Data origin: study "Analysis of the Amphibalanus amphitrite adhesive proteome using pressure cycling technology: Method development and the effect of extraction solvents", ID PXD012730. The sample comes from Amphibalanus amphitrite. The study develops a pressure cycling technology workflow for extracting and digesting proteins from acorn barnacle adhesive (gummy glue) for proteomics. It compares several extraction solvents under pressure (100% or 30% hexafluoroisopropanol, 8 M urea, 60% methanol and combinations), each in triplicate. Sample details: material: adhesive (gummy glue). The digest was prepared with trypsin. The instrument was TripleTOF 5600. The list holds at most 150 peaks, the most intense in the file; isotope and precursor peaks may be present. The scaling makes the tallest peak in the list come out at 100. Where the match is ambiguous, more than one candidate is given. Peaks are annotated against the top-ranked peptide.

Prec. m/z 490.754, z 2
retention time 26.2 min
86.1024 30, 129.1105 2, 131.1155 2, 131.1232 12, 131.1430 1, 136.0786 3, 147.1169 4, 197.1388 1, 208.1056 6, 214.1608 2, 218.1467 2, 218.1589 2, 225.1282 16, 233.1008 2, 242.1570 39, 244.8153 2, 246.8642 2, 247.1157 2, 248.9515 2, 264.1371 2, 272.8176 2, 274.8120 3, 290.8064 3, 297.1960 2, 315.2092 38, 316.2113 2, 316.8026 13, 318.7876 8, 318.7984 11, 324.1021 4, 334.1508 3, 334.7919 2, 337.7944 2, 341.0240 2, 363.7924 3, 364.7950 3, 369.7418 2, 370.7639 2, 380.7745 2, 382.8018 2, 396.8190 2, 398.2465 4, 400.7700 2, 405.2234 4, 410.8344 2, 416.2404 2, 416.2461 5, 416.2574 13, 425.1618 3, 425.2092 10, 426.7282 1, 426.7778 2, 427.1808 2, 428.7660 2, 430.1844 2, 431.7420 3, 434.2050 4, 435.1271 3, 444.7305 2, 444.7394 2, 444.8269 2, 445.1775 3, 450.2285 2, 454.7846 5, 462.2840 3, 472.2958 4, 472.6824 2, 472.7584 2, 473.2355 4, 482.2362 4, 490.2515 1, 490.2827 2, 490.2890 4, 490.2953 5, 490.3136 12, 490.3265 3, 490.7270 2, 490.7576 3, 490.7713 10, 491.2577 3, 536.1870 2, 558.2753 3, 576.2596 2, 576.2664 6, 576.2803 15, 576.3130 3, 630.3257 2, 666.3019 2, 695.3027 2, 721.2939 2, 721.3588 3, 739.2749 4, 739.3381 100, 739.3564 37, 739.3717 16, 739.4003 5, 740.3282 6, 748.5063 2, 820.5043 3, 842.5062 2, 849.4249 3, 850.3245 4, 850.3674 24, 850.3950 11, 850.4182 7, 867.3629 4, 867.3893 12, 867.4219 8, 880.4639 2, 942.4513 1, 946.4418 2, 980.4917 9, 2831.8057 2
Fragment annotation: y1+ at 147.1169 | y2+ at 218.1467 | y3+ at 315.2092 | y4+ at 416.2461 | y5+ at 576.2803 | y6+ at 739.3381 | y7+ at 867.3893 | y7++ at 434.2050 | b2+ at 242.1570 | b3+ at 405.2234 | b5+ at 666.3019 | y3-H2O+ at 297.1960 | y4-H2O+ at 398.2465 | y5-H2O+ at 558.2753 | y6-H2O+ at 721.3588 | y7-H2O+ at 849.4249 | y7-NH3+ at 850.3674 | y7-H2O++ at 425.2092 | b2-NH3+ at 225.1282 | a2+ at 214.1608 | precursor-NH3++ at 482.2362 | precursor+ at 980.4917 | int(YC(cam)) at 324.1021 | immonium Y at 136.0786 | y3+ isotope at 316.2113
Call: LQYC(cam)TPAK
Confidence in the match: 0.99
Chemical formula: C43H69N11O13S; Explained intensity: 45%; Backbone bonds with an ion: 7 of 7; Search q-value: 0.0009; Protein: Chitin-binding type-2 domain-containing protein (FJT64_022676, A0A6A4WUI1); Location: 191-198; Measured neutral mass: 979.493 Da; Order not fixed by the main ion series: none